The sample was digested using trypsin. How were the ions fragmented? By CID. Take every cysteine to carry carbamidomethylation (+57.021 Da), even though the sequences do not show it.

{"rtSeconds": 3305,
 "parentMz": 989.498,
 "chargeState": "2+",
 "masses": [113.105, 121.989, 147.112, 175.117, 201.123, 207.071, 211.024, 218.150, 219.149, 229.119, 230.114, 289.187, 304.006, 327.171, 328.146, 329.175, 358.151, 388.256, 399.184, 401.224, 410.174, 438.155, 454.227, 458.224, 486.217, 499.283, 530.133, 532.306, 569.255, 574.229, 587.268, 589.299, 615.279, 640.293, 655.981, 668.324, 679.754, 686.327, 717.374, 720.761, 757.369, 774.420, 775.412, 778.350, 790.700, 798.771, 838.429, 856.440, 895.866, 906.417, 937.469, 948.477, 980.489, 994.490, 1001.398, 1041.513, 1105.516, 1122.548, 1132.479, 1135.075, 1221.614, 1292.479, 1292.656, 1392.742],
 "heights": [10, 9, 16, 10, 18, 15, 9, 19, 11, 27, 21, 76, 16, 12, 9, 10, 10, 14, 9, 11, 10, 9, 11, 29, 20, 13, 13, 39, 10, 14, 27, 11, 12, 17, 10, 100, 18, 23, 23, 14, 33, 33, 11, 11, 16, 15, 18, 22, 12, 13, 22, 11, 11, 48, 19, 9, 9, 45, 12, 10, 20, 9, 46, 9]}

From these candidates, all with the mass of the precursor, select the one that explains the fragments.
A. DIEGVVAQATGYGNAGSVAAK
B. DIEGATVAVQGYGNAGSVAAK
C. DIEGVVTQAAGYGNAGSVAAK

B fits best. Number of matched b and y ions: 10 for A, 18 for B and 10 for C.

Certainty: near certain, 99%
Assignments: [(668.324, "b7-18"), (289.187, "y3"), (994.490, "y11"), (1292.656, "y14"), (1122.548, "y12"), (532.306, "y6"), (757.369, "b8"), (774.420, "y9"), (458.224, "a5"), (229.119, "b2"), (587.268, "b6"), (686.327, "b7"), (856.440, "b9"), (937.469, "y10"), (230.114, "internal-GAT"), (1221.614, "y13"), (486.217, "b5"), (218.150, "y2"), (201.123, "a2"), (838.429, "b9-18"), (147.112, "y1"), (388.256, "y4"), (980.489, "p-18^2"), (569.255, "b6-18"), (1105.516, "y12-17"), (1041.513, "b11")]